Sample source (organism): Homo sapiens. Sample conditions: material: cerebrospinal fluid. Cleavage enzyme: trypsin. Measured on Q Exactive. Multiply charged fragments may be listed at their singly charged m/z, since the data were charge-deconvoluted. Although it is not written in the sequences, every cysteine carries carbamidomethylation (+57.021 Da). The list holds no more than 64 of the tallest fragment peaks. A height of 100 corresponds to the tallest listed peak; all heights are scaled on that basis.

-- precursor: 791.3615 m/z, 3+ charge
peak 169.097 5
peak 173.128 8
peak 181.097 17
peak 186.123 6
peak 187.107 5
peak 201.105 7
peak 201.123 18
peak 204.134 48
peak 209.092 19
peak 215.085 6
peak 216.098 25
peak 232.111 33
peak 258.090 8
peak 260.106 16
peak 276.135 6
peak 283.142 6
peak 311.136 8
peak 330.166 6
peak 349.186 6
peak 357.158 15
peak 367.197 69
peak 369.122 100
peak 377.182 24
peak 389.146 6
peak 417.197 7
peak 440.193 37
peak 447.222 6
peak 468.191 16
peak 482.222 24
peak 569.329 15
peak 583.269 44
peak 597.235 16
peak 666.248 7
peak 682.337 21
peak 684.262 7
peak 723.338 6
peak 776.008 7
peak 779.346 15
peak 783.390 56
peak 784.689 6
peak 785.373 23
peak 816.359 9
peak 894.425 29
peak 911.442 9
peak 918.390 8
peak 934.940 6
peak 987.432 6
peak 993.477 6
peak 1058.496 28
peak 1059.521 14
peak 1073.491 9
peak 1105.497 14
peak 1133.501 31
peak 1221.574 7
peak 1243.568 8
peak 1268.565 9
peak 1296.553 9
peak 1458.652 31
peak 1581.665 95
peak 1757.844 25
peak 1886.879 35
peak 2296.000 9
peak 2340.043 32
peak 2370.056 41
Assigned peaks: none
Ranked matches: none found
Precursor neutral mass: 2371.063 Da